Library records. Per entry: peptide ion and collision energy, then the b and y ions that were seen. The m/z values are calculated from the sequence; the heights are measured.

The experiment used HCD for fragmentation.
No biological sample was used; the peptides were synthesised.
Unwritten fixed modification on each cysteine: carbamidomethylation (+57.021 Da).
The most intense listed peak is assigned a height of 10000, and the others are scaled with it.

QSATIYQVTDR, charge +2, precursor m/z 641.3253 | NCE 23
```text
175.119:600 "y1"
216.098:2100 "b2"
287.135:1200 "b3"
290.146:500 "y2"
388.183:1000 "b4"
391.194:2900 "y3"
447.738:400 "y7(2+)"
490.262:2000 "y4"
498.261:600 "y8(2+)"
501.267:800 "b5"
533.780:300 "y9(2+)"
577.296:5098 "y10(2+)"
618.321:3899 "y5"
781.384:10000 "y6"
894.468:2900 "y7"
995.516:1801 "y8"
1066.553:1700 "y9"
1153.585:800 "y10"
```

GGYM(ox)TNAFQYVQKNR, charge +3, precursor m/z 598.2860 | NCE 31
```text
115.050:345 "b2"
175.119:690 "y1"
273.161:115 "y4(2+)"
278.114:3909 "b3"
289.162:920 "y2"
322.696:345 "y5(2+)"
404.227:690 "y6(2+)"
417.257:1149 "y3"
425.149:1149 "b4"
468.257:690 "y7(2+)"
526.197:230 "b5"
541.791:2413 "y8(2+)"
545.315:2988 "y4"
577.309:2988 "y9(2+)"
634.331:4023 "y10(2+)"
644.384:2184 "y5"
684.855:10000 "y11(2+)"
711.277:345 "b7"
758.372:5171 "y12(2+)"
807.447:2759 "y6"
839.904:345 "y13(2+)"
935.506:1494 "y7"
1082.574:804 "y8"
1153.611:345 "y9"
1267.654:115 "y10"
```

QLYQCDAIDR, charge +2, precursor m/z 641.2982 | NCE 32
```text
175.119:4099 "y1"
242.150:3101 "b2"
290.146:2200 "y2"
403.230:1200 "y3"
405.213:1899 "b3"
439.195:600 "y7(2+)"
474.267:4099 "y4"
520.727:1100 "y8(2+)"
589.294:2900 "y5"
749.325:9302 "y6"
877.383:6602 "y7"
1040.447:10000 "y8"
1153.531:800 "y9"
```

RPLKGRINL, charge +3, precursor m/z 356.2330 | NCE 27
```text
132.102:1305 "y1"
246.145:145 "y2"
254.161:3623 "b2"
350.727:724 "y6(2+)"
354.735:1594 "b6(2+)"
367.245:4058 "b3"
407.269:290 "y7(2+)"
411.277:724 "b7(2+)"
455.795:580 "y8(2+)"
468.299:10000 "b8(2+)"
495.340:290 "b4"
515.330:290 "y4"
572.352:6230 "y5"
700.446:1014 "y6"
```

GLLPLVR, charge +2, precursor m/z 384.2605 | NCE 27
```text
171.113:1700 "b2"
175.119:500 "y1"
242.666:3301 "y4(2+)"
274.187:300 "y2"
284.197:300 "b3"
299.208:400 "y5(2+)"
387.271:700 "y3"
484.324:10000 "y4"
597.408:1700 "y5"
```

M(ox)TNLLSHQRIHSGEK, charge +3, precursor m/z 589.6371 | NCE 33
```text
147.113:2413 "y1"
249.090:2529 "b2"
276.155:460 "y2"
333.177:920 "y3"
363.133:804 "b3"
420.209:1609 "y4"
471.229:345 "b8(2+)"
476.217:690 "b4"
477.759:690 "y8(2+)"
546.289:2069 "y9(2+)"
549.280:460 "b9(2+)"
589.301:6895 "b5"
589.805:10000 "y10(2+)"
646.347:7358 "y11(2+)"
670.352:460 "y6"
674.351:575 "b11(2+)"
702.889:4023 "y12(2+)"
746.378:345 "b13(2+)"
759.910:8506 "y13(2+)"
810.434:3447 "y14(2+)"
954.512:690 "y8"
1091.570:460 "y9"
1178.603:920 "y10"
```